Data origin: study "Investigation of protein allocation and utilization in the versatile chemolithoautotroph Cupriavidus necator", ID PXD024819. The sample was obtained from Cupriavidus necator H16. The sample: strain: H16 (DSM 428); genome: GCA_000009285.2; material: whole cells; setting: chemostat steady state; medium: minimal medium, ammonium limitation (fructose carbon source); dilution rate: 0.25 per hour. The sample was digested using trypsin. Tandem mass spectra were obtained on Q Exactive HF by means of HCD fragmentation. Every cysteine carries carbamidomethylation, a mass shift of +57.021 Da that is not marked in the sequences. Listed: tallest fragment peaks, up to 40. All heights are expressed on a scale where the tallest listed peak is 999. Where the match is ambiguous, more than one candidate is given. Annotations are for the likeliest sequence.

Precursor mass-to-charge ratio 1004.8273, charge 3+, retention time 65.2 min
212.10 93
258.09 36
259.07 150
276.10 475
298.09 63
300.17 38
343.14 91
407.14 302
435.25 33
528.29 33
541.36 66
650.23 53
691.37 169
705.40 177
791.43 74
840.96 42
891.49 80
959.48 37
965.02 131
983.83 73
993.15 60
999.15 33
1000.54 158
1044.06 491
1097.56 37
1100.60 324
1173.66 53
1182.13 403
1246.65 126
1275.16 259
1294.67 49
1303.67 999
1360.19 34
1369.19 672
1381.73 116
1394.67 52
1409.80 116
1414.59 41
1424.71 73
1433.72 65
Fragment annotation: b2-64 212.10; b2-18 258.09; b2-17 259.07; b2 276.10; int LW 300.17; b3-64 343.14; b3 407.14; y8^2 435.25; y9^2 528.29; y4 541.36; b6 650.23; y12^2 705.40; y14^2 791.43; y15^2 840.96; y16^2 891.49; y17^2 965.02; precursor-17^3 999.15; y18^2 1000.54; y19^2 1044.06; y20^2 1100.60; y21^2 1182.13; y22^2 1246.65; y23^2 1275.16; y24-18^2 1294.67; y24^2 1303.67; y25-18^2 1360.19; y25^2 1369.19; y12 1409.80; b13-17 1414.59; y26-17^2 1424.71
Possible peptides:
1) M[Oxidation]QMGGEYLSAFTVGDQLLWGAAEPLRR 0.99
Molecular formula: C133H206N36O40S2
Calculated monoisotopic mass: 3011.4633 Da
Precursor mass error: -1.1 ppm
Bonds covered: 16 of 26
Protein's organism: Cupriavidus necator
Stretches of unproven order: M1-Q2, G14-D15, Q16-L18, G20-E23, P24-R27